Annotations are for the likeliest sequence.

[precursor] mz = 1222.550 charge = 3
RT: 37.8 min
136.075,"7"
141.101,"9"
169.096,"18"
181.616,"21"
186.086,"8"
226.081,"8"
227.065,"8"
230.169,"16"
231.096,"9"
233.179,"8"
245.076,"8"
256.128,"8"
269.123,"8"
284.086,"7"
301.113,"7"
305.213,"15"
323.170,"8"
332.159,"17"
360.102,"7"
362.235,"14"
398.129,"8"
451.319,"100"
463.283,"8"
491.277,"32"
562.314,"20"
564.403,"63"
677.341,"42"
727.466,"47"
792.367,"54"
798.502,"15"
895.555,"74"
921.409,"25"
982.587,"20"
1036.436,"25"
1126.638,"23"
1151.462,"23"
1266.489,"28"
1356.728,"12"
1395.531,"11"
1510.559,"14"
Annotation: y1 +K[TMTpro] 451.319; y2 +L 564.403; y3 +Y 727.466; y4 +A 798.502; y5 +P 895.555; y6 +S 982.587; y8 +GS 1126.638; y10 +TE 1356.728; b1 +[TMTpro]-G 362.235; b2 +E 491.277; b3 +A 562.314; b4 +D 677.341; b5 +D 792.367; b6 +E 921.409; b7 +D 1036.436; b8 +D 1151.462; b9 +D 1266.489; b10 +E 1395.531; b11 +D 1510.559; a2 463.283; int(PA-CO) 141.101; int(PA) 169.096; int(GQ) 186.086; int(DE-H2O) 227.065; int(TE) 231.096; int(DE) 245.076; int(SPA) 256.128; int(DGQ) 301.113; int(PAY) 332.159; int(DDE) 360.102; immonium Y 136.075; tag ion 305.213
Proposed peptides:
1. [TMTpro]-GEADDEDDDEDGQDNQGTVTEGSSPAYLK[TMTpro]: 99%
PTMs: a TMTpro tag on the N-terminus and a TMTpro tag on K29
Formula: C137[13C]14H231N35[15N]4O66
Calculated mass: 3664.6269 Da
Bond coverage: 19 of 28
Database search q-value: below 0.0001
From protein: Protein polybromo-1 (PBRM1, Q86U86)
Residues whose order the peaks leave open: G12-V19, T20-E21, G22-S23

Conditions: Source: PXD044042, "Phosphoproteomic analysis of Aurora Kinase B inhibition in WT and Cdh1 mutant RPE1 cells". The origin of the sample is Homo sapiens. The sample: strain: RPE1; material: cells; tmt mix: wild type and Cdh1 mutant, barasertib and untreated. The protease used was trypsin. The instrument was Orbitrap Eclipse, and the fragmentation method was HCD.